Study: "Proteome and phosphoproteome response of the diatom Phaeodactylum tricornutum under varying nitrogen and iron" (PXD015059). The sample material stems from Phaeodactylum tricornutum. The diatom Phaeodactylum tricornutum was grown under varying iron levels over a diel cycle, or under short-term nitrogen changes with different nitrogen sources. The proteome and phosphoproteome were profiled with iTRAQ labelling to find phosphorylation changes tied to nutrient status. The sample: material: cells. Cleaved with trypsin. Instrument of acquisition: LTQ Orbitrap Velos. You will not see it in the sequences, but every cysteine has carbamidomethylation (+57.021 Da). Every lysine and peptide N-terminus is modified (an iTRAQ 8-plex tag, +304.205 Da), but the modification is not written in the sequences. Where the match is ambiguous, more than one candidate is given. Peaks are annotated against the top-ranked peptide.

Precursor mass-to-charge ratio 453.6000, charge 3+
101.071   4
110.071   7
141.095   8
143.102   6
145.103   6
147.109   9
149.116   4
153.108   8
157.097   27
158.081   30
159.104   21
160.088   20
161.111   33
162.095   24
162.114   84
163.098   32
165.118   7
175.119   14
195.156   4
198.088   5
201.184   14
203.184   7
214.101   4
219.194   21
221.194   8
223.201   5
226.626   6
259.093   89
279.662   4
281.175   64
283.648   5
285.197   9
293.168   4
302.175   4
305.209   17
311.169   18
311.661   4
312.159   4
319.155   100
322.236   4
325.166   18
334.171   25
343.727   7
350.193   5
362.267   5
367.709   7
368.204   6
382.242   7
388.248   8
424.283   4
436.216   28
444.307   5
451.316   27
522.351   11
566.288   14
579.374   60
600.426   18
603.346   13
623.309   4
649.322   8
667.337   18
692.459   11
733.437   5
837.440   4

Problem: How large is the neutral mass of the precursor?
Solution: The expression (m/z − 1.00728) × 3 evaluates to 1357.778 Da.

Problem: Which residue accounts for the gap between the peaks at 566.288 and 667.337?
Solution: Between the peaks lies a gap of 101.049, matching threonine (T), for which the residue mass is 101.048.

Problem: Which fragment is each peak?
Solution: 451.316 -> y1 | 522.351 -> y2 | 579.374 -> y3 | 692.459 -> y4 | 566.288 -> b2 | 667.337 -> b3 | 837.440 -> b5 | 388.248 -> y5-H2O^2 | 649.322 -> b3-H2O | 305.209 -> whole tag

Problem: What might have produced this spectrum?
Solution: M(+15.99)NTLGAK (prob. 99%)

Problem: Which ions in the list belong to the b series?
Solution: b2, b3 and b5.

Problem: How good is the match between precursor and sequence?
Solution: The error is -4.9 ppm, given a calculated m/z of 453.6022.

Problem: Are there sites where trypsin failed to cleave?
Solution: There are none.

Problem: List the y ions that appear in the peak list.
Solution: y1, y2, y3 and y4.